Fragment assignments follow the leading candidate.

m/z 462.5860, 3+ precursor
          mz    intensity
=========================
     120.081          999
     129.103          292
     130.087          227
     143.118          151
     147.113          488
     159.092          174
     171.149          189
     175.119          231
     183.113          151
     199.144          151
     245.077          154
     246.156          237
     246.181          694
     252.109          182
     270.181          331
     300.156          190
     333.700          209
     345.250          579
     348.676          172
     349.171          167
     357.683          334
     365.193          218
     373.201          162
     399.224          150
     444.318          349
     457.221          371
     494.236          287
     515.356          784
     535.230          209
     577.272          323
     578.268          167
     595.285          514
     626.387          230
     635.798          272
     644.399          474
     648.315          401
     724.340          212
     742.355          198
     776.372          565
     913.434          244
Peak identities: y(1) +K (147.11); y(2) +V (246.18); y(3) +V (345.25); y(4) +V (444.32); y(5) +A (515.36); y(6) +E (644.40); b(3) +LNH (365.19); b(4) +E (494.24); b(5) +T (595.29); b(6) +F (742.36); y(1)-H2O (129.10); y(1)-NH3 (130.09); y(6)-H2O (626.39); b(5)-H2O (577.27); b(6)-H2O (724.34); int(VV-CO) (171.15); int(VV) (199.14); int(NH) (252.11); int(AVV) (270.18); int(EAV) (300.16); int(EAVV) (399.22); F immonium (120.08)
Candidates, best first:
- LNHETFEAVVVK [99%]
Modified residues: none; Chemical formula: C63H100N16O19; Error: +0.8 ppm; Intensity explained: 65%; Bond coverage: 9 of 11; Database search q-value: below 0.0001; Precursor neutral mass: 1384.736 Da; Residues whose order the peaks leave open: L1-H3

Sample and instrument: Biological source: Moorella thermoacetica ATCC 39073. The peptides come from proteins digested with trypsin. Instrument: Orbitrap Fusion Lumos; fragmentation: HCD.